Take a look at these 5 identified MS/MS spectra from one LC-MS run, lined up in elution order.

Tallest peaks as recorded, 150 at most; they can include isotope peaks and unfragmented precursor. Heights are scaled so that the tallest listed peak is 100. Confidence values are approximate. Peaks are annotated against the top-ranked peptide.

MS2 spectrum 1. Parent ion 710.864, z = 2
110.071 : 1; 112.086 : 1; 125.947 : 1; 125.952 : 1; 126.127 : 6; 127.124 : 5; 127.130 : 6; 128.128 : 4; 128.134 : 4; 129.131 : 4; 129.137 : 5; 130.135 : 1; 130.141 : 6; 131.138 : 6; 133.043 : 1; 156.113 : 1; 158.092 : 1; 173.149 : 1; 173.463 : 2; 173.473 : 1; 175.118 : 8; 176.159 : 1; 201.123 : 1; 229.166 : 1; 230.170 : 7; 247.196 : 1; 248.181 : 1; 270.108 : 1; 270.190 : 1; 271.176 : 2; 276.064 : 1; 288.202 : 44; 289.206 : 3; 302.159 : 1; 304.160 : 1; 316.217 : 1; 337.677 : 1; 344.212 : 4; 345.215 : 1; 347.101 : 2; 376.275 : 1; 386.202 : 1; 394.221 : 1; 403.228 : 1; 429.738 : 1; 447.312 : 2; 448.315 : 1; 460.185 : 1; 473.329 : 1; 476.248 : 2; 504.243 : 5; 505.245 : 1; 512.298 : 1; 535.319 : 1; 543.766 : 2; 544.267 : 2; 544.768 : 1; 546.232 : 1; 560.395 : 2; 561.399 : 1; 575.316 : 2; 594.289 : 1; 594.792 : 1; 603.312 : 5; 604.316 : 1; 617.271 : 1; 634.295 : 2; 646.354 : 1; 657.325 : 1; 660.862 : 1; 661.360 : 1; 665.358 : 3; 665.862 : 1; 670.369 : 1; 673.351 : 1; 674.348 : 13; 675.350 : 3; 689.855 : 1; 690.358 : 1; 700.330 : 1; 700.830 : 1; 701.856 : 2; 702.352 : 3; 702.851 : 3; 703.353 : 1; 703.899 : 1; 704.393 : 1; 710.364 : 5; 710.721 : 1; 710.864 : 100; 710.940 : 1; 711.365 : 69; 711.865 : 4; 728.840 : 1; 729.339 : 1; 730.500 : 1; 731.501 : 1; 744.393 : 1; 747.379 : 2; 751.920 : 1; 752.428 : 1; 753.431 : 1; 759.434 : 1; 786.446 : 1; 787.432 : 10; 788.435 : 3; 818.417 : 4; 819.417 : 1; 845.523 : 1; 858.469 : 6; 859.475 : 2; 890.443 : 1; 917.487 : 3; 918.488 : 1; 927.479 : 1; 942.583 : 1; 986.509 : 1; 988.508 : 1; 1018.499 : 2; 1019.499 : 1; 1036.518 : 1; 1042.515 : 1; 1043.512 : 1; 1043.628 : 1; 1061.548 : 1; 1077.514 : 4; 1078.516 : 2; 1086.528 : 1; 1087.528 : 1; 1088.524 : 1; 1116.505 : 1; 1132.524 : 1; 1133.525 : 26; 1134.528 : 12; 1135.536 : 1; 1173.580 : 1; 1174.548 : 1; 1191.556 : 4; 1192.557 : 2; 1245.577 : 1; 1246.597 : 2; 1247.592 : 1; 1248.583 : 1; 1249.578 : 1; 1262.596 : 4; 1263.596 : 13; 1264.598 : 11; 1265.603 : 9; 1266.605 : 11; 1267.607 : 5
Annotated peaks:
mz,ion
175.118,y(1)
288.202,y(2)
403.228,y(3)
634.295,y(5)
747.379,y(6)
818.417,y(7)
917.487,y(8)
1077.514,y(9)
344.212,b(1)
504.243,b(2)
603.312,b(3)
674.348,b(4)
787.432,b(5)
858.469,b(6)
1018.499,b(7)
1133.525,b(8)
158.092,y(1)-17
270.190,y(2)-18
271.176,y(2)-17
386.202,y(3)-17
546.232,y(4)-17
617.271,y(5)-17
657.325,b(4)-17
1116.505,b(8)-17
316.217,a(1)
476.248,a(2)
575.316,a(3)
646.354,a(4)
759.434,a(5)
701.856,prec-18^2
702.352,prec-17^2
710.864,prec^2
276.064,internal C(+57.02)D
347.101,internal AC(+57.02)D
460.185,internal IAC(+57.02)D
112.086,immonium R-17
133.043,immonium C(cam)
230.170,cleaved tag
126.127,reporter
127.124,reporter
127.130,reporter
128.128,reporter
128.134,reporter
129.131,reporter
129.137,reporter
130.135,reporter
130.141,reporter
131.138,reporter
289.206,y(2)+i
345.215,b(1)+i
505.245,b(2)+i
604.316,b(3)+i
675.350,b(4)+i
702.851,prec-17^2+i
703.353,prec-17^2+2i
711.365,prec^2+i
711.865,prec^2+2i
788.435,b(5)+i
819.417,y(7)+i
859.475,b(6)+i
918.488,y(8)+i
1019.499,b(7)+i
1078.516,y(9)+i
1134.528,b(8)+i
1135.536,b(8)+2i
Proposed peptide: (+229.16)-NC(+57.02)VAIAC(+57.02)DLR (prob. 0.99)
Modifications: a TMT 6/10/11-plex tag on the N-terminus, carbamidomethylation on C2 and carbamidomethylation on C7
Formula: C55[13C]4H102N17[15N]O18S2
Calculated mass: 1419.7165 Da
Residues whose order the peaks leave open: none

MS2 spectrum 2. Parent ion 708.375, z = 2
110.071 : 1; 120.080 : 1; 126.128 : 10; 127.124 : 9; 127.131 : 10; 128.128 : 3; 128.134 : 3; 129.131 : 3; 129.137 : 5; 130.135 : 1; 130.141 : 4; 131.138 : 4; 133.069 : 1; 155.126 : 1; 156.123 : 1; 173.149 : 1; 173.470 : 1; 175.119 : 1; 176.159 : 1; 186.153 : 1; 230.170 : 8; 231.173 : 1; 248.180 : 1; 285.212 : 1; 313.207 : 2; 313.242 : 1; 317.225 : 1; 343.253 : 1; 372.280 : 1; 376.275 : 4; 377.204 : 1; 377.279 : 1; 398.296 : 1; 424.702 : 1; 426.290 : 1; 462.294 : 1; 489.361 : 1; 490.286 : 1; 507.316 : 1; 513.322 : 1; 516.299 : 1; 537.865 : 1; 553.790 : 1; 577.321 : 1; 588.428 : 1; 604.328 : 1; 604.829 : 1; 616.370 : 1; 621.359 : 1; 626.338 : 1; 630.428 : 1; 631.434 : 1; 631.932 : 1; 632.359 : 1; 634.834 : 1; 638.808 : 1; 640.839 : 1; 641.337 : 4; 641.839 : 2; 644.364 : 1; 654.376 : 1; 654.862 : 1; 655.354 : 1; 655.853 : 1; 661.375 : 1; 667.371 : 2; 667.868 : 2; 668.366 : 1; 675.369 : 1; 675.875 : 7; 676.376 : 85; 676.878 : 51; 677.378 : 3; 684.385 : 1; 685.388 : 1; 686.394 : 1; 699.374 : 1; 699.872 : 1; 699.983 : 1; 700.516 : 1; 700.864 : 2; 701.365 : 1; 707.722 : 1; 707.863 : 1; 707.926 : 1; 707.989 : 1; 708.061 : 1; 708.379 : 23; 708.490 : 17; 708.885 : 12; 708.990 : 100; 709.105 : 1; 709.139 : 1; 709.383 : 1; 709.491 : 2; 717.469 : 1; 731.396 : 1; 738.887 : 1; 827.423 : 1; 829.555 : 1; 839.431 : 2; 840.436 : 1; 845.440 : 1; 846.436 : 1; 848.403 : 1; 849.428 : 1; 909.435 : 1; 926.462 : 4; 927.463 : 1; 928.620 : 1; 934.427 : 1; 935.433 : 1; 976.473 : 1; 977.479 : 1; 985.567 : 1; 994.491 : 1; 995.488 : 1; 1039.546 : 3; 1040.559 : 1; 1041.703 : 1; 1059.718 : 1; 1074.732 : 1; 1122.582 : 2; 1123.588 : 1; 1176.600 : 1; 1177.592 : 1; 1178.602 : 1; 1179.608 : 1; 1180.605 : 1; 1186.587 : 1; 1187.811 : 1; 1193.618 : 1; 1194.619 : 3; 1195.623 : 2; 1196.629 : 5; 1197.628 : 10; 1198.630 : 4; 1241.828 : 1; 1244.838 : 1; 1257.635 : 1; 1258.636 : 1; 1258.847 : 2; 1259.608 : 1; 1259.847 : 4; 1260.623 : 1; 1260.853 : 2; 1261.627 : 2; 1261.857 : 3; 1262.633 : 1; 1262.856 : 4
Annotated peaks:
mz,ion
376.275,y(1)
507.316,y(2)
621.359,y(3)
839.431,y(5)
926.462,y(6)
1039.546,y(7)
377.204,b(1)
490.286,b(2)
577.321,b(3)
909.435,b(6)
604.328,y(3)-17
426.290,b(2)-64
513.322,b(3)-64
644.364,b(4)-64
731.396,b(5)-64
845.440,b(6)-64
976.473,b(7)-64
462.294,a(2)
676.376,prec-64^2
699.374,prec-18^2
708.379,prec^2
230.170,cleaved tag
126.128,reporter
127.124,reporter
127.131,reporter
128.128,reporter
128.134,reporter
129.131,reporter
129.137,reporter
130.135,reporter
130.141,reporter
131.138,reporter
231.173,cleaved tag+i
377.279,y(1)+i
676.878,prec-64^2+i
677.378,prec-64^2+2i
699.872,prec-18^2+i
708.885,prec^2+i
840.436,y(5)+i
846.436,b(6)-64+i
927.463,y(6)+i
977.479,b(7)-64+i
Proposed peptide: (+229.16)-M(+15.99)LSMSNMK(+229.16) (prob. 0.90)
Modifications: a TMT 6/10/11-plex tag on the N-terminus, oxidation on M1 and a TMT 6/10/11-plex tag on K8
Formula: C53[13C]8H108N12[15N]2O17S3
Calculated mass: 1414.7388 Da
Residues whose order the peaks leave open: M4-S5

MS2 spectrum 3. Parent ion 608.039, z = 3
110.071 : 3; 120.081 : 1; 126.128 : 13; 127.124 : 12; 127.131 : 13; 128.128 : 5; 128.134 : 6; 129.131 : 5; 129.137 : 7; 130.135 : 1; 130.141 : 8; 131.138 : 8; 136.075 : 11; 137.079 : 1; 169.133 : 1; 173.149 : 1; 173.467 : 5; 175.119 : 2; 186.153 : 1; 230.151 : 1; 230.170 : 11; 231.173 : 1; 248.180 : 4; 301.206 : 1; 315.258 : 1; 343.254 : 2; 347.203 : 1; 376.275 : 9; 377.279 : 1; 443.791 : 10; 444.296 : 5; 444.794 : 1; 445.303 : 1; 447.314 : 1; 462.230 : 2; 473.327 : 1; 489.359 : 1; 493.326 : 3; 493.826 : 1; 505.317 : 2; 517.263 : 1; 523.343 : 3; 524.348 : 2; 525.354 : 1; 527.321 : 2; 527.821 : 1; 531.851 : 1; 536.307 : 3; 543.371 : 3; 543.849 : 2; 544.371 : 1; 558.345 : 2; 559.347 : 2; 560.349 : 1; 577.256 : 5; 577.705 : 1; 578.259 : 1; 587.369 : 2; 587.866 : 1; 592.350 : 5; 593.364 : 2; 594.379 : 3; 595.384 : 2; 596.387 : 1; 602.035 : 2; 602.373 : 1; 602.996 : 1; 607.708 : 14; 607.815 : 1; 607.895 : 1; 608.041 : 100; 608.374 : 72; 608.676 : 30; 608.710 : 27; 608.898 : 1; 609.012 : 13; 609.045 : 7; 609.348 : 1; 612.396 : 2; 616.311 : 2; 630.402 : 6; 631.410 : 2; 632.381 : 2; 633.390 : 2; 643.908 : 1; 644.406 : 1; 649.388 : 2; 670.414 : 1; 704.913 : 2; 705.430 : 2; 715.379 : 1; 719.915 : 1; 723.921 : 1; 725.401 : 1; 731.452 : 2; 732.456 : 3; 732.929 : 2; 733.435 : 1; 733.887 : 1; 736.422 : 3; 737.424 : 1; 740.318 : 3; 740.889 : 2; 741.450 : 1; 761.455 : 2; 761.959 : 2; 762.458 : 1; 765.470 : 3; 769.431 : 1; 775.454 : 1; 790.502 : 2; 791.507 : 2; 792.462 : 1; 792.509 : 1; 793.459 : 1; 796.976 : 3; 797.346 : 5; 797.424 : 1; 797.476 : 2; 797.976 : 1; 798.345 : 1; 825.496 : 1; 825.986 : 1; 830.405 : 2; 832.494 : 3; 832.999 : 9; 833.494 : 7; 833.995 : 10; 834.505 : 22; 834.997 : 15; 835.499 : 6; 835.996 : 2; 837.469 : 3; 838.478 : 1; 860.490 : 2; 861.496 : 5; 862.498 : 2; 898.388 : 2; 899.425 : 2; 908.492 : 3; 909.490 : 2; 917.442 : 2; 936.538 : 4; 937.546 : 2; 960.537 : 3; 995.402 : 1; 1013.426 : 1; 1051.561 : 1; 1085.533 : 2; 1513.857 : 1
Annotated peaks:
mz,ion
376.275,y(1)
536.307,y(2)
649.388,y(3)
736.422,y(4)
837.469,y(5)
936.538,y(6)
1051.561,y(7)
704.913,y(8)^2
761.455,y(9)^2
301.206,b(1)
443.791,b(4)^2
493.326,b(5)^2
543.849,b(6)^2
587.369,b(7)^2
643.908,b(8)^2
723.921,b(9)^2
602.035,prec-18^3
608.041,prec^3
230.170,cleaved tag
126.128,reporter
127.124,reporter
127.131,reporter
128.128,reporter
128.134,reporter
129.131,reporter
129.137,reporter
130.135,reporter
130.141,reporter
131.138,reporter
231.173,cleaved tag+i
377.279,y(1)+i
444.296,b(4)^2+i
444.794,b(4)^2+2i
493.826,b(5)^2+i
587.866,b(7)^2+i
602.373,prec-18^3+i
608.374,prec^3+i
608.710,prec^3+2i
609.045,prec^3+3i
644.406,b(8)^2+i
737.424,y(4)+i
761.959,y(9)^2+i
762.458,y(9)^2+2i
838.478,y(5)+i
937.546,y(6)+i
Proposed peptide: (+229.16)-ALK(+229.16)DVTSLC(+57.02)K(+229.16) (prob. 0.99)
Modifications: a TMT 6/10/11-plex tag on the N-terminus, a TMT 6/10/11-plex tag on K3, carbamidomethylation on C9 and a TMT 6/10/11-plex tag on K10
Formula: C72[13C]12H147N16[15N]3O22S
Calculated mass: 1821.1002 Da
Residues whose order the peaks leave open: none

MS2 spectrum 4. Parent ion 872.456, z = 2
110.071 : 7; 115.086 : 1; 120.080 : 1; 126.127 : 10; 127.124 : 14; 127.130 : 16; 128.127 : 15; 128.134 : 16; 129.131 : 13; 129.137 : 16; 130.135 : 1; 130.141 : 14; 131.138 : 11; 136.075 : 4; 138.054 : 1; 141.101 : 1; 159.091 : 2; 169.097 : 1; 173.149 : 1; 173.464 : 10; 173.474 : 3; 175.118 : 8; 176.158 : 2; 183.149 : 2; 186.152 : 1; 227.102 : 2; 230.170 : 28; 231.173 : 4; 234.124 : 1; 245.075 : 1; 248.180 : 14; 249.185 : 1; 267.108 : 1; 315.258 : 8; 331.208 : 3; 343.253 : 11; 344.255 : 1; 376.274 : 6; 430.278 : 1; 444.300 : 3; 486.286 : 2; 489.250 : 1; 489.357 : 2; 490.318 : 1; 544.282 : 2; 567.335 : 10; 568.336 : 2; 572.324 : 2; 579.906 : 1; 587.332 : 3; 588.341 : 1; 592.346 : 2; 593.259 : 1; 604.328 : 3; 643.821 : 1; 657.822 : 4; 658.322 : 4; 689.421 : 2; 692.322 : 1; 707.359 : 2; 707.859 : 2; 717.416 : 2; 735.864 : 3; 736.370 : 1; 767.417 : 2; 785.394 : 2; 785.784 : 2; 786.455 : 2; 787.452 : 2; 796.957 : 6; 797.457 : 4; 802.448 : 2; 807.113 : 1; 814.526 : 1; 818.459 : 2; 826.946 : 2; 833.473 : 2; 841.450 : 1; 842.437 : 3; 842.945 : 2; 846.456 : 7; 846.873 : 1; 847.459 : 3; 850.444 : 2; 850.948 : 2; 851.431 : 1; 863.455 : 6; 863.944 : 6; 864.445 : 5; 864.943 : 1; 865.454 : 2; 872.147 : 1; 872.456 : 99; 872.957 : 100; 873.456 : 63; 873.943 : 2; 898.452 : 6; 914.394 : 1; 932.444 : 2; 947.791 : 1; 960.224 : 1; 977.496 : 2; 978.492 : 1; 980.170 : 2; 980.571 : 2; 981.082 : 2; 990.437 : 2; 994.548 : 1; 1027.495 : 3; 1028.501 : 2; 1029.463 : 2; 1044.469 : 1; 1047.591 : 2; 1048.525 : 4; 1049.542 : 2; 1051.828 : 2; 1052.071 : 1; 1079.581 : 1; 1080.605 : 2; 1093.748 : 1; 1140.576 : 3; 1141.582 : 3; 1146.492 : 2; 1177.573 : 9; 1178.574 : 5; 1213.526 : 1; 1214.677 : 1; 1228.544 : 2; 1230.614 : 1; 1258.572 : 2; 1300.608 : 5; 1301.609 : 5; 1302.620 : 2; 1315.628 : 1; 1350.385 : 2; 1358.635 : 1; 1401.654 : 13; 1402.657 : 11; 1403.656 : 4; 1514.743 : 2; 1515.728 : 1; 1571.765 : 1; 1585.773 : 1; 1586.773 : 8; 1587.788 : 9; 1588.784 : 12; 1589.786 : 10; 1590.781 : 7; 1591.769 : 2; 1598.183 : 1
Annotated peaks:
mz,ion
175.118,y(1)
331.208,y(3)
430.278,y(4)
567.335,y(5)
767.417,y(7)
898.452,y(8)
1027.495,y(9)
1140.576,y(10)
1300.608,y(11)
1401.654,y(12)
343.253,b(1)
444.300,b(2)
604.328,b(3)
717.416,b(4)
846.456,b(5)
977.496,b(6)
1048.525,b(7)
1177.573,b(8)
657.822,b(9)^2
707.359,b(10)^2
735.864,b(11)^2
785.394,b(12)^2
692.322,y(12)-18^2
315.258,a(1)
689.421,a(4)
818.459,a(5)
863.455,prec-18^2
863.944,prec-17^2
872.456,prec^2
110.071,immonium H
230.170,cleaved tag
126.127,reporter
127.124,reporter
127.130,reporter
128.127,reporter
128.134,reporter
129.131,reporter
129.137,reporter
130.135,reporter
130.141,reporter
131.138,reporter
231.173,cleaved tag+i
344.255,b(1)+i
568.336,y(5)+i
658.322,b(9)^2+i
707.859,b(10)^2+i
736.370,b(11)^2+i
847.459,b(5)+i
864.445,prec-17^2+i
864.943,prec-17^2+2i
872.957,prec^2+i
873.456,prec^2+2i
978.492,b(6)+i
1028.501,y(9)+i
1141.582,y(10)+i
1178.574,b(8)+i
1301.609,y(11)+i
1302.620,y(11)+2i
1402.657,y(12)+i
1403.656,y(12)+2i
Proposed peptide: (+229.16)-ITC(+57.02)LEMAEHVGVR (prob. 0.99)
Modifications: a TMT 6/10/11-plex tag on the N-terminus and carbamidomethylation on C3
Formula: C71[13C]4H127N20[15N]O22S2
Calculated mass: 1742.9011 Da
Residues whose order the peaks leave open: none

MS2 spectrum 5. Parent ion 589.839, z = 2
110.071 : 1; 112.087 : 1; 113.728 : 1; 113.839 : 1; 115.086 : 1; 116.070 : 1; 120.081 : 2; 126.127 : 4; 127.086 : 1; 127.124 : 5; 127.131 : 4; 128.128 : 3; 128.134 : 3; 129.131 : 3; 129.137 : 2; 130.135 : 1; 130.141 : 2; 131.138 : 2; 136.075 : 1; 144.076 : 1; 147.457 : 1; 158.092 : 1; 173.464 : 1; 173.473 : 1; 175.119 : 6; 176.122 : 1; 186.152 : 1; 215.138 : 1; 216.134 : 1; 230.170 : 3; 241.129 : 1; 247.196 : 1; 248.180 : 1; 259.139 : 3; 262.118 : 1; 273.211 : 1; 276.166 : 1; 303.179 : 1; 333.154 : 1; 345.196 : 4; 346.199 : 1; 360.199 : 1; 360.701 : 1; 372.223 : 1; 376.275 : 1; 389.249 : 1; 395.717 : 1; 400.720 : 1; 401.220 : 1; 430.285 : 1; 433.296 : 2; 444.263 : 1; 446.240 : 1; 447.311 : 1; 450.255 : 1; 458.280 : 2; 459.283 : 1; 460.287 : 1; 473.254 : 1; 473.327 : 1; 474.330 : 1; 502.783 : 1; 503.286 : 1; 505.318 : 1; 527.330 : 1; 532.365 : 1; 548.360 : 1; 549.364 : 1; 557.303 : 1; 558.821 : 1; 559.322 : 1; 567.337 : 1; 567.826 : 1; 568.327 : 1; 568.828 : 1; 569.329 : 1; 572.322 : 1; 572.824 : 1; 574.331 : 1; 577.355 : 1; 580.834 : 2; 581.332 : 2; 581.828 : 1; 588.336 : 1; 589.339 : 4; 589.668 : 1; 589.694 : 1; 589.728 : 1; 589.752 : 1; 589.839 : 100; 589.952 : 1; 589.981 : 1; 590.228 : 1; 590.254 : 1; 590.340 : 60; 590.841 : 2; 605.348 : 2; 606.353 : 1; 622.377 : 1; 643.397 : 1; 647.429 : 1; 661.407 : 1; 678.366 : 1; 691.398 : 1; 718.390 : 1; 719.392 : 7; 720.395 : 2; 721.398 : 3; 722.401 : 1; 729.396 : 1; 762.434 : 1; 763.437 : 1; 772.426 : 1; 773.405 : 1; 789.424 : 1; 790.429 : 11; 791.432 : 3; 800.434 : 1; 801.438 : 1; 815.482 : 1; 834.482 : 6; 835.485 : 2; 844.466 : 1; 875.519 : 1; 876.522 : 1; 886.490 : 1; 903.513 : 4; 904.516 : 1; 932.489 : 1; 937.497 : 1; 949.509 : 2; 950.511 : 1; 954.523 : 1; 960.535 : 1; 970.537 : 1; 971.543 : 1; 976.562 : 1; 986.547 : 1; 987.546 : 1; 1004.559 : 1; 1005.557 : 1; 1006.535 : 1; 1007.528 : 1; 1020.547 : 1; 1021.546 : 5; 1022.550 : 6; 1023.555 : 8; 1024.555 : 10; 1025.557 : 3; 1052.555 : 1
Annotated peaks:
mz,ion
175.119,y(1)
276.166,y(2)
389.249,y(3)
460.287,y(4)
574.331,y(5)
721.398,y(6)
834.482,y(7)
345.196,b(1)
458.280,b(2)
605.348,b(3)
719.392,b(4)
790.429,b(5)
903.513,b(6)
1004.559,b(7)
158.092,y(1)-17
259.139,y(2)-17
372.223,y(3)-17
557.303,y(5)-17
773.405,b(5)-17
886.490,b(6)-17
986.547,b(7)-18
430.285,a(2)
577.355,a(3)
691.398,a(4)
762.434,a(5)
875.519,a(6)
976.562,a(7)
580.834,prec-18^2
581.332,prec-17^2
589.839,prec^2
215.138,internal LT
262.118,internal FN
333.154,internal FNA
446.240,internal IFNA
112.087,immonium R-17
120.081,immonium F
230.170,cleaved tag
126.127,reporter
127.124,reporter
127.131,reporter
128.128,reporter
128.134,reporter
129.131,reporter
129.137,reporter
130.135,reporter
130.141,reporter
131.138,reporter
176.122,y(1)+i
346.199,b(1)+i
459.283,b(2)+i
581.828,prec-17^2+i
606.353,b(3)+i
720.395,b(4)+i
722.401,y(6)+i
763.437,a(5)+i
791.432,b(5)+i
835.485,y(7)+i
876.522,a(6)+i
904.516,b(6)+i
987.546,b(7)-18+i
1005.557,b(7)+i
Proposed peptide: (+229.16)-DIFNALTR (prob. 0.99)
Modifications: a TMT 6/10/11-plex tag on the N-terminus
Formula: C50[13C]4H88N13[15N]O15
Calculated mass: 1177.6658 Da
Residues whose order the peaks leave open: none

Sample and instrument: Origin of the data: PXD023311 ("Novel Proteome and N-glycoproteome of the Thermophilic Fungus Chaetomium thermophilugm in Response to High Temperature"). The sample was taken from Thermochaetoides thermophila. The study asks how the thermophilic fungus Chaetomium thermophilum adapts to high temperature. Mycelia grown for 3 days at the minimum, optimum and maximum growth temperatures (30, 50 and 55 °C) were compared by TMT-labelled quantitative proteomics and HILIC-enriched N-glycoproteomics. Conditions of this sample: strain: CGMCC 3.17990; material: mycelium; medium: CCM medium; time: 3 days growth; temperature: 30, 50 and 55 °C mixed in one TMT set; fraction: 3. Enzyme: trypsin. Acquisition details: instrument Q Exactive Plus, fragmentation HCD.